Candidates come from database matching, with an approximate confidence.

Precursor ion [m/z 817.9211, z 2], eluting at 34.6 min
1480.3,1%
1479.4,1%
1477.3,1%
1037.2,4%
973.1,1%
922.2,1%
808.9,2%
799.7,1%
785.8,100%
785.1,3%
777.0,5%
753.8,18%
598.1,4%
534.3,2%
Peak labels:
y2+ +M[Oxidation]K[TMTpro]	598.1
b5+	922.2
b6+ +D	1037.2
precursor-H2O++	808.9
Match: [TMTpro]-M[Oxidation]INNEDM[Oxidation]K[TMTpro] (confidence 90%)
PTMs: a TMTpro tag on the N-terminus, oxidation on M1, oxidation on M7 and a TMTpro tag on K8 | Intensity explained: 8% | Bond coverage: 2 of 7 | Measured neutral mass: 1633.828 Da

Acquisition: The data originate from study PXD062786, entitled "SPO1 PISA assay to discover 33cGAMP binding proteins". Sample source (organism): Bacillus phage SPO1. Recorded for this sample: material: phage-infected cell lysate; extract: soluble protein after heat treatment (PISA); multiplexed conditions: buffer control, 3′3′-cGAMP 200 µM, 3′3′-cGG 200 µM; heat gradient 48–58 °C. The protein sample was treated with trypsin for digestion. Mass spectrometer: Orbitrap Eclipse. Fragmentation method: CID. Fragment masses are of low resolution, good to about 0.5 m/z.